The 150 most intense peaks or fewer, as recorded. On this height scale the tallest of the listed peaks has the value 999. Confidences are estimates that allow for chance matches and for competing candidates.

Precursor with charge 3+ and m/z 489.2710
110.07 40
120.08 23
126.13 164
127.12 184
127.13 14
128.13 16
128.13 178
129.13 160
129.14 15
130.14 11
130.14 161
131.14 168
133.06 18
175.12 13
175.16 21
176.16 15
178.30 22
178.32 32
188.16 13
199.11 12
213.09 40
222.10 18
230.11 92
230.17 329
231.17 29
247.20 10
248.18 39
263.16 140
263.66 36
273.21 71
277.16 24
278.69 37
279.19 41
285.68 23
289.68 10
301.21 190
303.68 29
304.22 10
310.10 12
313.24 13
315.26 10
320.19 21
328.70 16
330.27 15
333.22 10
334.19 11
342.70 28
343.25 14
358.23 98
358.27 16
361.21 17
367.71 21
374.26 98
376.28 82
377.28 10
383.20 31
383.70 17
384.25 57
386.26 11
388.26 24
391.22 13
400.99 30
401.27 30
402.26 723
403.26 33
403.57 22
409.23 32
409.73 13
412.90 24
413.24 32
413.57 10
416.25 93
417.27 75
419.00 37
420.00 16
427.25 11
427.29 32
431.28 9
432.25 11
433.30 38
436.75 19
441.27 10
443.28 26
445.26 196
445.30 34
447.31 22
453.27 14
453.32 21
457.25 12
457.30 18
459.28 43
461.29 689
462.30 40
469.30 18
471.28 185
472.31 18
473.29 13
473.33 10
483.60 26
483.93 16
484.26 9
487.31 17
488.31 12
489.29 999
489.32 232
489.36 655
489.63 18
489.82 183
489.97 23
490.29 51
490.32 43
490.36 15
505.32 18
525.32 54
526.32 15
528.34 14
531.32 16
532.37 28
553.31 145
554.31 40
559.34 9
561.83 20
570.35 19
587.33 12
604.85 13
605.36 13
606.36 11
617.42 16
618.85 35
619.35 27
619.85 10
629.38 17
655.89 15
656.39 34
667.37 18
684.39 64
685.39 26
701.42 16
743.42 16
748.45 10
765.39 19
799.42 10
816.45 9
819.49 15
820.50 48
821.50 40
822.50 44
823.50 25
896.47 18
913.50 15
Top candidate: [TMT6plex]-WHPDK[TMT6plex]NPN [0.98]
Mods: a TMT 6/10/11-plex tag on the N-terminus and a TMT 6/10/11-plex tag on K5; Theoretical neutral mass: 1464.7879 Da; Matched intensity: 27%; Bonds covered: 7 of 7; Neutral mass: 1464.791 Da; Specificity: one end was not made by the enzyme; Order not fixed by the main ion series: none
Fragment matches: 133.06 y1, 230.11 y2, 701.42 y4, 816.45 y5, 913.50 y6, 457.25 y6++, 416.25 b1, 553.31 b2, 277.16 b2++, 765.39 b4, 383.20 b4++, 561.83 b5++, 618.85 b6++, 213.09 y2-NH3, 684.39 y4-NH3, 342.70 y4-NH3++, 799.42 y5-NH3, 896.47 y6-NH3, 388.26 a1, 525.32 a2, 483.60 p-NH3+++, 110.07 H immonium, 230.17 intact tag, 126.13 tag reporter, 127.12 tag reporter, 127.13 tag reporter, 128.13 tag reporter, 128.13 tag reporter, 129.13 tag reporter, 129.14 tag reporter, 130.14 tag reporter, 130.14 tag reporter, 131.14 tag reporter, 231.17 intact tag isotope, 383.70 b4++ isotope, 483.93 p-NH3+++ isotope, 484.26 p-NH3+++ 2nd isotope, 526.32 a2 isotope, 554.31 b2 isotope, 619.35 b6++ isotope, 619.85 b6++ 2nd isotope, 685.39 y4-NH3 isotope

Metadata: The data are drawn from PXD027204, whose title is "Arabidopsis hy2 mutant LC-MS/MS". This sample is of Arabidopsis thaliana origin. Experimental condition: strain: Col-4; material: seedlings; genotype: wild type; medium: half-strength Murashige and Skoog, 1% sucrose, agar; fraction: 5. Digestion protease: trypsin. Instrument: Orbitrap Fusion Lumos; fragmentation: HCD.